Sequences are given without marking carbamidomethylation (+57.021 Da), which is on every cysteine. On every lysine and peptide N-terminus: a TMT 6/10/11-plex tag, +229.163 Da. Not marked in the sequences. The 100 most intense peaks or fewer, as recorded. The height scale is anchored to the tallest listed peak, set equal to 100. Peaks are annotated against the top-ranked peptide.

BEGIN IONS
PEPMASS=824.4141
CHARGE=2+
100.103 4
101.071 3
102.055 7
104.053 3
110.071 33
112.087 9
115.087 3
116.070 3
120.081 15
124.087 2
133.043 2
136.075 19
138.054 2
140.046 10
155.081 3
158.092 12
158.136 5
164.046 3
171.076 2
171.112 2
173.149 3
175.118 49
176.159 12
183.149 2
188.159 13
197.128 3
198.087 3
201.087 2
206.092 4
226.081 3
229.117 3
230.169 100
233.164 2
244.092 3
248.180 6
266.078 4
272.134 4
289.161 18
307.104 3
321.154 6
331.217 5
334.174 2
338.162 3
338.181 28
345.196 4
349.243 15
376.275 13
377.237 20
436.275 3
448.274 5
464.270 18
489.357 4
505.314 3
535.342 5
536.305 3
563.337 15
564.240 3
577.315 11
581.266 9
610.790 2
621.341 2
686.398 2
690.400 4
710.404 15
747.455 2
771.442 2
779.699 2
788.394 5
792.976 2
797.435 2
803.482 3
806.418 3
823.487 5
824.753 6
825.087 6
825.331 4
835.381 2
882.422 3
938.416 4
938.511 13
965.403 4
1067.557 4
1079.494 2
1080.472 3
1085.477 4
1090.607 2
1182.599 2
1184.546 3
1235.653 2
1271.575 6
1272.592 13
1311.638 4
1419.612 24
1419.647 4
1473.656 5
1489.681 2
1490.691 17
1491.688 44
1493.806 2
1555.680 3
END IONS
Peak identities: 230.169 [cleaved tag], 175.118 [y1], 338.181 [y2], 377.237 [b1], 136.075 [immonium Y], 464.270 [b2], 710.404 [b4], 120.081 [immonium F], 349.243 [a1], 563.337 [b3], 938.511 [b6], 158.092 [y1-NH3], 581.266 [y4], 112.087 [immonium R-NH3], 102.055 [immonium E], 321.154 [y2-NH3], 1271.575 [y10], 535.342 [a3], 938.416 [y7], 1085.477 [y8], 1067.557 [b7], 1184.546 [y9], 436.275 [a2], 564.240 [y4-NH3], 334.174 [internal-SVF]
First choice: FSVFIDENEYR
P(correct): 99%
Not ruled out: none in contention
Mods: only the fixed ones
Elemental formula: C73[13C]4H111N16[15N]O23
Calculated monoisotopic mass: 1646.8143 Da
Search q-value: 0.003
Neutral mass: 1646.814 Da
Stretches of unproven order: I5-D6, N8-E9

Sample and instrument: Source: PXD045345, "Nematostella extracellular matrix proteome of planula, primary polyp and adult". Source species: Nematostella vectensis. Recorded for this sample: material: decellularized mesoglea (extracellular matrix). Digestion: trypsin. Data acquired on Q Exactive.